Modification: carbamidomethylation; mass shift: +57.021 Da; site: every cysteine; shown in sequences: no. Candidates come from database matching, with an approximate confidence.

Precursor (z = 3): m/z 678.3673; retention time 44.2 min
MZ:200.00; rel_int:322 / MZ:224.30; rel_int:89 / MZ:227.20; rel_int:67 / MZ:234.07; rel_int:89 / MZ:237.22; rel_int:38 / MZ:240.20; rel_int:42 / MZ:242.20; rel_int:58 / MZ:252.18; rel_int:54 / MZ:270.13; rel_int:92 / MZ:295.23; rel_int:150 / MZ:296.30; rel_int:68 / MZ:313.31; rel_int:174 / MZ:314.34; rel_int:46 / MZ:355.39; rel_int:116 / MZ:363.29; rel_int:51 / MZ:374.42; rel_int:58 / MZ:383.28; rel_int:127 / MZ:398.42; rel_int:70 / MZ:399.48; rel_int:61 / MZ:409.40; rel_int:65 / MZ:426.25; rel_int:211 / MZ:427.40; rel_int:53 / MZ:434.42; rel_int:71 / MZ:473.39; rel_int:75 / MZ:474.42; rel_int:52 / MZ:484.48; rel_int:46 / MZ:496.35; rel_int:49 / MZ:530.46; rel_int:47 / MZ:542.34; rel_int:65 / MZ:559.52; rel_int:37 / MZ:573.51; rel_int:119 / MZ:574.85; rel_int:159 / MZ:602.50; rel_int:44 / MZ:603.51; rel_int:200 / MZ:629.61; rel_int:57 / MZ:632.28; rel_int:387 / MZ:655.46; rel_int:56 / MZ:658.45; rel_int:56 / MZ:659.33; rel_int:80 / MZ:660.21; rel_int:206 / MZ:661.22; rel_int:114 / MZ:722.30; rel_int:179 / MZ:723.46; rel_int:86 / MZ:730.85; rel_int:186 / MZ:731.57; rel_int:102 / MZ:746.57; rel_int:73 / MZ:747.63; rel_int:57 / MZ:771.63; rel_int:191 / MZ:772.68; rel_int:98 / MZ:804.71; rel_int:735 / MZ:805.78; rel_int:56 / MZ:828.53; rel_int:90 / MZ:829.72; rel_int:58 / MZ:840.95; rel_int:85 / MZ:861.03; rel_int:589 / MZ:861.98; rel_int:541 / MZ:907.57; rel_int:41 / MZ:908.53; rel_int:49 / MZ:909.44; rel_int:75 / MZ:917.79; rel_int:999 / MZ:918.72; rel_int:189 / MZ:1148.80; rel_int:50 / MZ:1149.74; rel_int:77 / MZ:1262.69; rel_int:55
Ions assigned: 722.30 is y6, 907.57 is y8, 574.85 is y11 2+, 603.51 is y12 2+, 1262.69 is y13, 632.28 is y13 2+, 730.85 is y15 2+, 804.71 is y16 2+, 861.03 is y17 2+, 917.79 is y18 2+, 200.00 is b2, 313.31 is b3, 426.25 is b4, 573.51 is b5, 771.63 is b7, 828.53 is b8, 295.23 is b3-H2O, 655.46 is b6-NH3, 427.40 is b4 13C, 723.46 is y6 13C, 772.68 is b7 13C, 829.72 is b8 13C
Likeliest peptide: AKIIFVVGGPGSGKGTQCEK
ID confidence: 0.90
Next best: none close
Modified residues: only the fixed ones
Molecular formula: C89H149N25O27S
Bonds covered: 9 of 19

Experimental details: For digestion, trypsin was used. Fragments were measured at unit resolution, so match them within 0.5 m/z.